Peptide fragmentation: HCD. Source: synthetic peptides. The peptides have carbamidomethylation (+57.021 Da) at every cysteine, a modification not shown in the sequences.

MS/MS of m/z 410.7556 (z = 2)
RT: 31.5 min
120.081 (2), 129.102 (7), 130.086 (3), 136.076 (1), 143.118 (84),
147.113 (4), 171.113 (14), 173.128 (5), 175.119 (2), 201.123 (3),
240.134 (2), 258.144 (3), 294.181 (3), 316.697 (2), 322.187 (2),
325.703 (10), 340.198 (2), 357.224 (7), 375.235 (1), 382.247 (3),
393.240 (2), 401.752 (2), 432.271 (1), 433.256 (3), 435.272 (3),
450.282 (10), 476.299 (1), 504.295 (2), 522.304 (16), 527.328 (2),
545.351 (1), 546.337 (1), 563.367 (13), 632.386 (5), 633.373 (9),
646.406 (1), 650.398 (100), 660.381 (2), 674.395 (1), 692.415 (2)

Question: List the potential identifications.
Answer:
#1 GLSIRFK - confident

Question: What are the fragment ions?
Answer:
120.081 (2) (Imm-F), 129.102 (7) (y1-H2O), 130.086 (3) (y1-NH3), 136.076 (1) (none), 143.118 (84) (a2),
147.113 (4) (y1), 171.113 (14) (b2), 173.128 (5) (LS-CO internal), 175.119 (2) (none), 201.123 (3) (LS internal),
240.134 (2) (b3-H2O), 258.144 (3) (b3), 294.181 (3) (y2), 316.697 (2) (y5-H2O 2+), 322.187 (2) (none),
325.703 (10) (y5 2+), 340.198 (2) (none), 357.224 (7) (SIR internal), 375.235 (1) (none), 382.247 (3) (y6 2+),
393.240 (2) (none), 401.752 (2) (p-H2O 2+), 432.271 (1) (y3-H2O), 433.256 (3) (y3-NH3), 435.272 (3) (none),
450.282 (10) (y3), 476.299 (1) (none), 504.295 (2) (SIRF internal), 522.304 (16) (none), 527.328 (2) (b5),
545.351 (1) (none), 546.337 (1) (y4-NH3), 563.367 (13) (y4), 632.386 (5) (y5-H2O), 633.373 (9) (y5-NH3),
646.406 (1) (a6), 650.398 (100) (y5), 660.381 (2) (none), 674.395 (1) (b6), 692.415 (2) (none)

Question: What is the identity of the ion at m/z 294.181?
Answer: The peak at m/z 294.181 is assigned to y2, which represents the last 2 residues (FK), charge 1+.

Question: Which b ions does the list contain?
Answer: b2, b3, b5 and b6.